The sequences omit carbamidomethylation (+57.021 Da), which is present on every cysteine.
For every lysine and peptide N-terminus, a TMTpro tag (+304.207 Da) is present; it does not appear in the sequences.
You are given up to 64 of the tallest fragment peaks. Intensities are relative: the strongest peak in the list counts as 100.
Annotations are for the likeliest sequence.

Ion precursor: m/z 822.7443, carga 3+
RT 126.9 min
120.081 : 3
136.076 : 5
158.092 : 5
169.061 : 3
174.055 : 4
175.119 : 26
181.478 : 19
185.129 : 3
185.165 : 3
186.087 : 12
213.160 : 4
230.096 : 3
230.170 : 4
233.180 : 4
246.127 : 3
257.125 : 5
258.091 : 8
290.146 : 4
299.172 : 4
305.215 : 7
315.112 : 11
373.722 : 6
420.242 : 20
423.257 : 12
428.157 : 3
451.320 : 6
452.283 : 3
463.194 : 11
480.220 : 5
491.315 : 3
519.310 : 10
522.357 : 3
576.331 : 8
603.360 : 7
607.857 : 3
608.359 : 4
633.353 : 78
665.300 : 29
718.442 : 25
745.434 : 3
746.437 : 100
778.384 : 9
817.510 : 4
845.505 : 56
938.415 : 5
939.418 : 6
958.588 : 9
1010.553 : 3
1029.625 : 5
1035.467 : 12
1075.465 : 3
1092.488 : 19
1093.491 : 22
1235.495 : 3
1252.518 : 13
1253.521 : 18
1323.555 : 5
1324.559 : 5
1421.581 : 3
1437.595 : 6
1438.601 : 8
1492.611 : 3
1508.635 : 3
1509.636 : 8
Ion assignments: y1-NH3+ (158.092), y1+ (175.119), internal LA (185.129), internal IV-CO (185.165), internal AN (186.087), internal IV (213.160), internal PC-CO (230.096), internal ANA (257.125), internal PC (258.091), y2+ (290.146), internal LAN (299.172), tag ion (305.215), internal CGP (315.112), b1+ (420.242), y3-NH3+ (463.194), y3+ (480.220), a2+ (491.315), b2+ (519.310), b3+ (576.331), b4+ (633.353), y5+ (665.300), a5+ (718.442), b5+ (746.437), y6+ (778.384), a6+ (817.510), b6+ (845.505), y7+ (938.415), y7+ isotope (939.418), b7+ (958.588), b8+ (1029.625), y8+ (1035.467), y9-NH3+ (1075.465), y9+ (1092.488), y9+ isotope (1093.491), y10-NH3+ (1235.495), y10+ (1252.518), y10+ isotope (1253.521), y11+ (1323.555), y11+ isotope (1324.559), y12+ (1437.595), y12+ isotope (1438.601), y13+ (1508.635)
Match: DVGGIVLANACGPCIGQW[+3.9949]DR
Conf.: high
Also possible: nothing close
Modified residues: oxidation to kynurenine on W18 | Molecular formula: C98[13C]7H169N29[15N]2O33S2 | Monoisotopic mass: 2465.2116 Da | Bonds covered: 18 of 19 | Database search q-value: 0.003 | Source protein: Aconitate hydratase, mitochondrial (Aco2, Q99KI0) | Location: 438-457 | Organism: Mus musculus | Neutral mass: 2465.211 Da

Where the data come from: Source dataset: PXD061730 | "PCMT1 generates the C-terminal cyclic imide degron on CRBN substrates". Organisms in this study: Homo sapiens and Mus musculus. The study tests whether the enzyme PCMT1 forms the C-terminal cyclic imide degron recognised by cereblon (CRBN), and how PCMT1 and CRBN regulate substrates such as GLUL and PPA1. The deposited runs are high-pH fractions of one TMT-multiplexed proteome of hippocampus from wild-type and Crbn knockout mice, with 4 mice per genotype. Recorded for this sample: run type: fraction series; material: hippocampus; tmt channels: wild type and Crbn knockout mice (4 each); fraction: 14. enzyme=trypsin. The peptide ions were fragmented by HCD; the mass spectrometer was Orbitrap Eclipse.